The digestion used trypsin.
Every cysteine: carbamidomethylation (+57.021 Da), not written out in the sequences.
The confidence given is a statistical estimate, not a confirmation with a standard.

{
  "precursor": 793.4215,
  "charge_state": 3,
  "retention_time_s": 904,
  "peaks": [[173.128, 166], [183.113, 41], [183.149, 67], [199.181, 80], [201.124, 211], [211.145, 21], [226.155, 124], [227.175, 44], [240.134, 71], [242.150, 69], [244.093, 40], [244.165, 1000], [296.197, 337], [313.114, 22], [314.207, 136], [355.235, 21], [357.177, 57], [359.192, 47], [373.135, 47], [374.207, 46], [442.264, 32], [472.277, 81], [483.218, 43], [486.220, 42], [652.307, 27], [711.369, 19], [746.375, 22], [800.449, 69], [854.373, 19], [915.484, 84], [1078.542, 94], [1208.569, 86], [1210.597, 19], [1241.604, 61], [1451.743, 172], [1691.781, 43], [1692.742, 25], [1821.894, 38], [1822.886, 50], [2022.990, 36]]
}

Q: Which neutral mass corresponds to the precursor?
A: 2377.243 Da = 3 × (m/z − 1.00728).

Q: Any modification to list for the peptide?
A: None.

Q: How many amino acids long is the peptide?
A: 20 residues long.

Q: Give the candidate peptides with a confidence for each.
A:
#1 ISILQDEKPIYYDNTILDPK, probability 99%

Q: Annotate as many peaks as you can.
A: 173.128 a2; 183.113 b2-H2O; 183.149 int. PI-CO; 199.181 int. IL-CO; 201.124 b2; 211.145 int. PI; 226.155 y2-H2O; 227.175 int. IL; 242.150 int. LQ; 244.093 int. QD; 244.165 y2; 296.197 b3-H2O; 314.207 b3; 355.235 int. ILQ; 357.177 int. LQD; 359.192 y3; 373.135 int. QDE; 374.207 int. PIY; 442.264 int. SILQ; 472.277 y4; 486.220 int. LQDE; 800.449 y7; 915.484 y8; 1078.542 y9; 1241.604 y10; 1451.743 y12